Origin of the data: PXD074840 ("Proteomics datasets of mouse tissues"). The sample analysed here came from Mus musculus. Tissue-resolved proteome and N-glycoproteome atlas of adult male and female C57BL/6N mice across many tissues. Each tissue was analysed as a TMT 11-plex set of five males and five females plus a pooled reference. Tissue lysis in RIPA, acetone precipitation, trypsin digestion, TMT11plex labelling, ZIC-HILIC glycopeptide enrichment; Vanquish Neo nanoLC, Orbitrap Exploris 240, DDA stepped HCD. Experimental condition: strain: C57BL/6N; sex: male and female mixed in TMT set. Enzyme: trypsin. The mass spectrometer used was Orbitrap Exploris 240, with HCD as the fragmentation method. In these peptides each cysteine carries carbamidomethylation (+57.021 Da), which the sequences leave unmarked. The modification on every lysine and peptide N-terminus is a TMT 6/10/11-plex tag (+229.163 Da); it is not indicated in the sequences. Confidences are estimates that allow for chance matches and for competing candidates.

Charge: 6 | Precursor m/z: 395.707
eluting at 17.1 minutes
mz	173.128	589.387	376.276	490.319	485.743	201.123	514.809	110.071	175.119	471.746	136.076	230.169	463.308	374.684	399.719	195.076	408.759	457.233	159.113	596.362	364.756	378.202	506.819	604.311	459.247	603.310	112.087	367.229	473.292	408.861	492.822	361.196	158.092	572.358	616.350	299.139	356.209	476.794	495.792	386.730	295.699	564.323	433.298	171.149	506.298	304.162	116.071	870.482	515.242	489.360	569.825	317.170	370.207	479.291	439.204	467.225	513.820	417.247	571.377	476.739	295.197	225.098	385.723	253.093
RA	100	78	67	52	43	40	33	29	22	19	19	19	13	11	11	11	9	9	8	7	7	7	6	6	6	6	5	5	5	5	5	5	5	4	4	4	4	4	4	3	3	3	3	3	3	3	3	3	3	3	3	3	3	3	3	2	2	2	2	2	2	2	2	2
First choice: HHEDEIDHHSKEIER
Probability correct: 90%
Monoisotopic mass: 2368.1926 Da; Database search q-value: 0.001; Order taken from the database: H2-E3, I6-H8, S10-E12
Fragment assignments:
110.071  imm(H)
175.119  y1
230.169  whole tag
374.684  b4^2
112.087  imm(R-NH3)
367.229  b1
158.092  y1-NH3
495.792  y6^2
564.323  y7^2
304.162  y2
317.170  b3^2
439.204  b5^2
417.247  y3